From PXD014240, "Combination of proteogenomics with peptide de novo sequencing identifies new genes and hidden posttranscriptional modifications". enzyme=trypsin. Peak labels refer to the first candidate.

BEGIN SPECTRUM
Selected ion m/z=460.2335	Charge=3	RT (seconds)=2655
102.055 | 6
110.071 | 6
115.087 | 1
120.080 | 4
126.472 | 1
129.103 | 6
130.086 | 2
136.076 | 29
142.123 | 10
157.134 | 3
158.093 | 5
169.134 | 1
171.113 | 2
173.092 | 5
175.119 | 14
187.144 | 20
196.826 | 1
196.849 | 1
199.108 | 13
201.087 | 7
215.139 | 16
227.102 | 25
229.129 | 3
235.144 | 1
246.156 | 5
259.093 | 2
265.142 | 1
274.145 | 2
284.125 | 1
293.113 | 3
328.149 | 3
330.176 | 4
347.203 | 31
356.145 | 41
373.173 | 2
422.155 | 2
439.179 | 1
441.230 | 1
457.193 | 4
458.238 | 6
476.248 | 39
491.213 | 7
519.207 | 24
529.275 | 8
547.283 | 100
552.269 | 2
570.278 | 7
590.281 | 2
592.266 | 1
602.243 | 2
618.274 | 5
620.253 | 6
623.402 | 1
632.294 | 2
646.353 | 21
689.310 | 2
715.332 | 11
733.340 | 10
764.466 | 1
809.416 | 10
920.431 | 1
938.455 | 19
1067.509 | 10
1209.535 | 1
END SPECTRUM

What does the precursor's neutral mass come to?
1377.679 Da, which is the difference m/z − 1.00728 multiplied by 3.

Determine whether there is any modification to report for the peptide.
Modifications to report: none.

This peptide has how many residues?
Residues: 12.

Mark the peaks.
175.119  y1 +R
246.156  y2 +A
347.203  y3 +T
476.248  y4 +E
547.283  y5 +A
274.145  y5(2+)
646.353  y6 +V
809.416  y7 +Y
938.455  y8 +E
1067.509  y9 +E
215.139  b2 +IT
441.230  b4 +PE
570.278  b5 +E
733.340  b6 +Y
158.093  y1-NH3
229.129  y2-NH3
330.176  y3-NH3
458.238  y4-H2O
529.275  y5-H2O
265.142  y5-H2O(2+)
552.269  b5-H2O
715.332  b6-H2O
187.144  a2
171.113  int VA
173.092  int TA
199.108  int TP
201.087  int AE
227.102  int PE
259.093  int EE
293.113  int EY
328.149  int TPE
356.145  int PEE
373.173  int AETA
422.155  int EEY
457.193  int TPEE
519.207  int PEEY
618.274  int PEEYV
689.310  int PEEYVA
102.055  Imm-E
136.076  Imm-Y

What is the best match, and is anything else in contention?
ITPEEYVAETAR, confident

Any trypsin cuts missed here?
None were missed.

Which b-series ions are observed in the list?
b2, b4, b5 and b6.

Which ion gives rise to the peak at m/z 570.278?
m/z 570.278 is labelled b5, which refers to the first 5 residues (ITPEE), charge 1+.